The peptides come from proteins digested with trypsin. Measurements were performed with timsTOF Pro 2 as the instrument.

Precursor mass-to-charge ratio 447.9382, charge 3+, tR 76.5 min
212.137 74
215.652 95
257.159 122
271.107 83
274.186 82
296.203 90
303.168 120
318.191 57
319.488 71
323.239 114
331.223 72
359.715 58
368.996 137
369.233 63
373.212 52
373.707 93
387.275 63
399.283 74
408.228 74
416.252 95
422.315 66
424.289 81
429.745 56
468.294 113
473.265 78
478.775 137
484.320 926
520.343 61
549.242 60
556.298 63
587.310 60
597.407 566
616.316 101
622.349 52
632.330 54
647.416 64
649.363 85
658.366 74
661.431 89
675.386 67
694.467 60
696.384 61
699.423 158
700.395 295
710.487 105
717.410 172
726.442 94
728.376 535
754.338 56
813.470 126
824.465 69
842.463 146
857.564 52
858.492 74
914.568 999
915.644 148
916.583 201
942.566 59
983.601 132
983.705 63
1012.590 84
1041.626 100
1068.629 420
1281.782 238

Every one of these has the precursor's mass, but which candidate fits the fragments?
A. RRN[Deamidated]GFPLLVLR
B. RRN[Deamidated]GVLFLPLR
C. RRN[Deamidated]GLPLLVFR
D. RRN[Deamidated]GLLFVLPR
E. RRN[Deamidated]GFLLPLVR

E = RRN[Deamidated]GFLLPLVR.

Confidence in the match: very likely
What each peak is:
- y2-NH3, 257.159
- y2, 274.186
- b6++, 373.212
- y3, 387.275
- b7++, 429.745
- y4, 484.320
- y5, 597.407
- b5, 632.330
- y6, 710.487
- b6-NH3, 728.376
- y7, 857.564
- b7, 858.492
- y8, 914.568
- y9-NH3, 1012.590
- b9, 1068.629